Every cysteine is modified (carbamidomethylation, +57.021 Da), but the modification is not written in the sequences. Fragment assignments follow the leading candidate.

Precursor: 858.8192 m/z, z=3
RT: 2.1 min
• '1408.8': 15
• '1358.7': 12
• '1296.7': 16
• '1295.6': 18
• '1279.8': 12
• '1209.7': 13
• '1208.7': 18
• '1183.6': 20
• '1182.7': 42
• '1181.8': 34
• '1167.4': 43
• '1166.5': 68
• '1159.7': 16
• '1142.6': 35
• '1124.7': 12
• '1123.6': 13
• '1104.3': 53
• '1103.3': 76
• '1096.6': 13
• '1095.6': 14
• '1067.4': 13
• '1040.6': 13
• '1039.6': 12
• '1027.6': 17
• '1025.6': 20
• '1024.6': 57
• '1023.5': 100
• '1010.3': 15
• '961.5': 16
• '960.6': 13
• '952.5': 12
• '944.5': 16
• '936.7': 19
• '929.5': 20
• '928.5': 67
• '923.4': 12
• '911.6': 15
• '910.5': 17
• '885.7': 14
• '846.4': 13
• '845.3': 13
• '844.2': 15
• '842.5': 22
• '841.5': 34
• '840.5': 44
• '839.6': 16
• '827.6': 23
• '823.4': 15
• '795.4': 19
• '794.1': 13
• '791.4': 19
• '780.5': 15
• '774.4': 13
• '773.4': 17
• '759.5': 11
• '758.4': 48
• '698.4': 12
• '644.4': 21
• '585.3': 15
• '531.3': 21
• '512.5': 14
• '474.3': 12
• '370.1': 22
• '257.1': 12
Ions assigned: 585.3 is y5, 698.4 is y6, 1023.5 is y9, 512.5 is y9(2+), 1295.6 is y11, 1103.3 is y20(2+), 1159.7 is y21(2+), 257.1 is b3, 370.1 is b4, 840.5 is b8, 1095.6 is b11, 1208.7 is b12, 1279.8 is b13, 1408.8 is b14, 823.4 is b8-NH3 or y15-H2O(2+), 1166.5 is y10 or b22(2+), 1024.6 is y9 isotope, 1096.6 is b11 isotope, 1209.7 is b12 isotope, 1296.7 is y11 isotope
Proposed sequence: NAALPILFAALLAEE(me)PVEIQNVPK - 0.70 / NAALPILFAALLAE(me)EPVEIQNVPK - 0.20
The site of the modification is ambiguous.

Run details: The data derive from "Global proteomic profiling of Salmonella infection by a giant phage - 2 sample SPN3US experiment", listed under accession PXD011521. Protein digestion was performed with trypsin. Data were collected on LTQ Orbitrap Velos. Expect fragment mass errors of up to 0.5 m/z.